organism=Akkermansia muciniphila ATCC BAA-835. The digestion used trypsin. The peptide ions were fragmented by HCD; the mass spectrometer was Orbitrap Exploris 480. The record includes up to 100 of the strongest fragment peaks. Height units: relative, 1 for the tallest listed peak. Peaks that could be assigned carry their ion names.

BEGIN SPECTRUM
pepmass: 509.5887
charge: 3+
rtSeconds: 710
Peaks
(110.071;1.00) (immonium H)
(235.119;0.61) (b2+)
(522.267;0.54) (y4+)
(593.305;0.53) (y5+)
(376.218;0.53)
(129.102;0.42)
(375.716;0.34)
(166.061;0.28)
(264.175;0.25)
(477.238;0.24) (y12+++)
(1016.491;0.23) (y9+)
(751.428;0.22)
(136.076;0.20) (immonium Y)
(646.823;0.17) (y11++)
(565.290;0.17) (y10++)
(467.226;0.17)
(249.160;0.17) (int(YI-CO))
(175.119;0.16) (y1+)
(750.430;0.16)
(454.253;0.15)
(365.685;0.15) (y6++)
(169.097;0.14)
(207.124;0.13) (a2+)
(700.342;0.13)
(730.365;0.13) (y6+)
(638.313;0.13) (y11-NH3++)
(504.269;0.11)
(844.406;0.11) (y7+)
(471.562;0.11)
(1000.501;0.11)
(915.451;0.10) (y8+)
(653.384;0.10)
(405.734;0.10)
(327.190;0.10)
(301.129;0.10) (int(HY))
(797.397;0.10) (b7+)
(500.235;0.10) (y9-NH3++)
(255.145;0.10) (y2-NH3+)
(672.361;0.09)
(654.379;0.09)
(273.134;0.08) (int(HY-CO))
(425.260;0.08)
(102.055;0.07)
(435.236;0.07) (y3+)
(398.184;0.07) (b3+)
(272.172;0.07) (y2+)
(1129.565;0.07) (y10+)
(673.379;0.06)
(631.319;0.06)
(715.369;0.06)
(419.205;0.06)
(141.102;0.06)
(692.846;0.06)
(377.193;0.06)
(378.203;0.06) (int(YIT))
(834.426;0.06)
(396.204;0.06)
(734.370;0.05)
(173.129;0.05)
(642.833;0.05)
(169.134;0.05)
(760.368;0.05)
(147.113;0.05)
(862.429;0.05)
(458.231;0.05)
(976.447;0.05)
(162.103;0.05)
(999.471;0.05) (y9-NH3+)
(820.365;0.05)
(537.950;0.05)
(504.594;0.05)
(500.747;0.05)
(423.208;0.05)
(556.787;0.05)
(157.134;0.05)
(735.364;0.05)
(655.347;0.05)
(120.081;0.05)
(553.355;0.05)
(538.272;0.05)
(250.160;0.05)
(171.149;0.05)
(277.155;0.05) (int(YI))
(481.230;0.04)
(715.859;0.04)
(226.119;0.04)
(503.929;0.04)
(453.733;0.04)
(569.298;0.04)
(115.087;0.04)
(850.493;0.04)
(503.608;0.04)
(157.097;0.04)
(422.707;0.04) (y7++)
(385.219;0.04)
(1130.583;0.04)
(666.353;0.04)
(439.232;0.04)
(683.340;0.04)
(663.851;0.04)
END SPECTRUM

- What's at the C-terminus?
  Residue: arginine (R).

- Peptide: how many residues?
  13 amino acid residues.

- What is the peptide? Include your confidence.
  PHYITANHASYPR, 0.99